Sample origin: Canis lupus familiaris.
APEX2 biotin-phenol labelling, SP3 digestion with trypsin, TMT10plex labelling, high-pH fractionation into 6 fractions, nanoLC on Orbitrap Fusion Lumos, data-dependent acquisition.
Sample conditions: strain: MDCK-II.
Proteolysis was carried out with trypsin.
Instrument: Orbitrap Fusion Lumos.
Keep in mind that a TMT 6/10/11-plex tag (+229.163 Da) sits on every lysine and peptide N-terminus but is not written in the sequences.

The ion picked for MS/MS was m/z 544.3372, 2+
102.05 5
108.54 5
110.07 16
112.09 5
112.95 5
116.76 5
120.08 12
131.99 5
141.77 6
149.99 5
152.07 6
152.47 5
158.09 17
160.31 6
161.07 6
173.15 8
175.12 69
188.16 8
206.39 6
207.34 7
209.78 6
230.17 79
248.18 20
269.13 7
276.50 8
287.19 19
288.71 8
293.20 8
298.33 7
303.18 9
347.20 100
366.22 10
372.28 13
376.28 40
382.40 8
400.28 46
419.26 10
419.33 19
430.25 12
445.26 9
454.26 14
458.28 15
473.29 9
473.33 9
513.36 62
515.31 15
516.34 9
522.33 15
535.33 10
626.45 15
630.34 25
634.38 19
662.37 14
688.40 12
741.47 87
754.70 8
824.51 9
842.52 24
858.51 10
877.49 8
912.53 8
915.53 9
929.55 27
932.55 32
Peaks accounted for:
175.12,y1+ +R
347.20,y3+ +TA
688.40,y6+ +LID
287.19,b1+ +G
400.28,b2+ +I
513.36,b3+ +L
626.45,b4+ +I
741.47,b5+ +D
842.52,b6+ +T
158.09,y1-NH3+
824.51,b6-H2O+
372.28,a2+
535.33,p-H2O++
112.09,immonium R-NH3
230.17,intact tag
Best hit: GILIDTAR (prob. 98%)
Molecular formula: C45[13C]4H87N12[15N]O14 | Share of listed intensity explained: 51% | Observed mass: 1086.660 Da | Residues whose order the peaks leave open: none